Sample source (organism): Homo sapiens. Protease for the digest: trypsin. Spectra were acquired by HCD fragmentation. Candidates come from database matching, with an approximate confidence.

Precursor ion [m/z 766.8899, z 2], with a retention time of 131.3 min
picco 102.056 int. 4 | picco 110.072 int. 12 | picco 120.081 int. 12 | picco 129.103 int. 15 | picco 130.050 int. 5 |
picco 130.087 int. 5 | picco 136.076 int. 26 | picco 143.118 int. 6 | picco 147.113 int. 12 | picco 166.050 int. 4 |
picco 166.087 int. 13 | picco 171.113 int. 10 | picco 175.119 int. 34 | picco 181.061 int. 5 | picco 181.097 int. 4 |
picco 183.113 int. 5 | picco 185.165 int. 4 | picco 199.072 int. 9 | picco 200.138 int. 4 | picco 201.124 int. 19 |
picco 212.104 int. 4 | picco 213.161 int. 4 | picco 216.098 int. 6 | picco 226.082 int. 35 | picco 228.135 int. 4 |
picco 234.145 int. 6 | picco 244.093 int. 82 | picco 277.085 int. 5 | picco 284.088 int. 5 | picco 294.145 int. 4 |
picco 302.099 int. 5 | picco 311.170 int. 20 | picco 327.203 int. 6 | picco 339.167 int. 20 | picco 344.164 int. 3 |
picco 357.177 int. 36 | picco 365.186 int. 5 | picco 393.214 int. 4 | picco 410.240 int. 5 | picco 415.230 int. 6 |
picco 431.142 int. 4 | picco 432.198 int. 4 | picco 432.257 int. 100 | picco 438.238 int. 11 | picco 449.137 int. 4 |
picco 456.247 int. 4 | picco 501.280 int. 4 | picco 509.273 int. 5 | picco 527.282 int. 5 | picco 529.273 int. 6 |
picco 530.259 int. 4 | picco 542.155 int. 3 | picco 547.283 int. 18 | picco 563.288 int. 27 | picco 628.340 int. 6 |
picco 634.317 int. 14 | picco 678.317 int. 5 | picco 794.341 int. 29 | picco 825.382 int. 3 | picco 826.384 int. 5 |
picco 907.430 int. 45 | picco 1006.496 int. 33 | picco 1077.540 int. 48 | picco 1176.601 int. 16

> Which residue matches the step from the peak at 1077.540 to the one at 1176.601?
The spacing comes out at 99.061. That corresponds to valine (V), residue mass 99.068.

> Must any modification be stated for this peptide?
Yes (carbamidomethylation on C8 and deamidation on N10).

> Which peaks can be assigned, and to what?
y1 +R: 175.119
y4 +GSI: 432.257
y5 +N(+0.98): 547.283
y6 +S: 634.317
y7 +C(+57.02): 794.341
y8 +L: 907.430
y9 +V: 1006.496
y10 +A: 1077.540
y11 +V: 1176.601
b2 +EN: 244.093
b3 +L: 357.177
b4 +V: 456.247
b5 +A: 527.282
y4-17: 415.230
y5-18: 529.273
y5-17: 530.259
b2-18: 226.082
b3-18: 339.167
b4-18: 438.238
b5-18: 509.273
a1: 102.056
a2: 216.098
VA-28 internal: 143.118
VA internal: 171.113
SI-18 internal: 183.113
LV-28 internal: 185.165
NL-28 internal: 200.138
SI internal: 201.124
LV internal: 213.161
NL internal: 228.135
NLV internal: 327.203

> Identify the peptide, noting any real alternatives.
1. ENLVAVLC(+57.02)SN(+0.98)GSIR	0.99

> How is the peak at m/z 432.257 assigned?
m/z 432.257 is assigned as y4, that is, the last 4 residues (GSIR), charge 1+.

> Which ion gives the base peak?
mz=432.257; ion=y4; description=the last 4 residues (GSIR), charge 1+

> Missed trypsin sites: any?
No site was missed.

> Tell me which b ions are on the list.
b2, b3, b4 and b5.